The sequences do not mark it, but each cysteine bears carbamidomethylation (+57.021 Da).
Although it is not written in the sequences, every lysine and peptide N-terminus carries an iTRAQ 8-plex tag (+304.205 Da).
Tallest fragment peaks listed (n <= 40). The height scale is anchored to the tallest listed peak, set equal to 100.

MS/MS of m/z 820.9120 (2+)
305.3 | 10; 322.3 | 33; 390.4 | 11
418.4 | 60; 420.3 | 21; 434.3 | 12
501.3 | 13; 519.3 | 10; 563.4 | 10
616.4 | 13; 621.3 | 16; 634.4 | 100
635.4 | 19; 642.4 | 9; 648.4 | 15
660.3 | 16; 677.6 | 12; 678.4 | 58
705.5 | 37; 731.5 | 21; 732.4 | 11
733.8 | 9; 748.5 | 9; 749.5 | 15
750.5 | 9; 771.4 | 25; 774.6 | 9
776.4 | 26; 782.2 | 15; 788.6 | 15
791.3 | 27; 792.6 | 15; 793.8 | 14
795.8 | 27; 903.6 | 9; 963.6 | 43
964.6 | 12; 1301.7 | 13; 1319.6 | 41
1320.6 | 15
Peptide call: EEDGREAVEFR
Certainty: firm
Elemental formula: C62[13C]7H109N20[15N]O25
Calculated mass: 1639.8109 Da
Precursor error: -0.9 ppm
Matched intensity: 33%
Measured neutral mass: 1639.809 Da
Residues the ladder does not order: G4-E6, A7-E9, F10-R11
Marked peaks: 678.4 -> b(3) | 963.6 -> y(8) | 1319.6 -> b(9) | 322.3 -> y(2) | 660.3 -> b(3)-H2O | 621.3 -> y(5) | 1320.6 -> b(9) iso1 | 1301.7 -> b(9)-H2O | 964.6 -> y(8) iso1 | 434.3 -> b(1) | 563.4 -> b(2) | 305.3 -> y(2)-NH3

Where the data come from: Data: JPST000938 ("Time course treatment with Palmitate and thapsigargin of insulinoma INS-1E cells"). The sample was prepared from Rattus rattus. The sample: material: INS-1E insulinoma cells; strain: INS-1E. Digestion enzyme: trypsin. The instrument was LTQ Orbitrap Velos, and the fragmentation method was CID. MS2 resolution: low (0.5 m/z tolerance).